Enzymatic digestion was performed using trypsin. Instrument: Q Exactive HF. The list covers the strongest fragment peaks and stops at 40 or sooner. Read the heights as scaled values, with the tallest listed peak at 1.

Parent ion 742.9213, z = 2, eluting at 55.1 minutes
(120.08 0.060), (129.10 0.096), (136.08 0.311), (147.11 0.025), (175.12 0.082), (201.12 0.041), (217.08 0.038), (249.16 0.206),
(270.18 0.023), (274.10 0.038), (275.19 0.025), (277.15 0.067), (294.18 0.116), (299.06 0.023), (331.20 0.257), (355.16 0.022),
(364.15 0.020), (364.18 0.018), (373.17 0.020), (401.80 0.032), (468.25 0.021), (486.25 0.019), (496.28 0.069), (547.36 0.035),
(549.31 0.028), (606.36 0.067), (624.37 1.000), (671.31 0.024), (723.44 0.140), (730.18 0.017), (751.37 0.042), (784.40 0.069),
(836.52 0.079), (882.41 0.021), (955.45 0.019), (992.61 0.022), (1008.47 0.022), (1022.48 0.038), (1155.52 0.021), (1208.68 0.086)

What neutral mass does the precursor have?
The m/z less the proton mass (1.00728), all multiplied by 2, is 1483.828 Da.

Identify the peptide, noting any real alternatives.
YLSEGVIVPPVPSK
Confidence in the match: very strong, 99%

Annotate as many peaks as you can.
[(147.11, "y1"), (331.20, "y3"), (624.37, "y6"), (723.44, "y7"), (836.52, "y8"), (992.61, "y10"), (1208.68, "y12"), (277.15, "b2"), (364.18, "b3"), (129.10, "y1-H2O"), (606.36, "y6-H2O"), (249.16, "a2"), (201.12, "LS internal"), (217.08, "SE internal"), (270.18, "GVI internal"), (274.10, "SEG internal"), (294.18, "VPP internal"), (373.17, "SEGV internal"), (136.08, "imm(Y)")]

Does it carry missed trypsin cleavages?
None.

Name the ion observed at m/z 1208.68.
The peak at m/z 1208.68 is assigned to y12, which represents the last 12 residues (SEGVIVPPVPSK), charge 1+.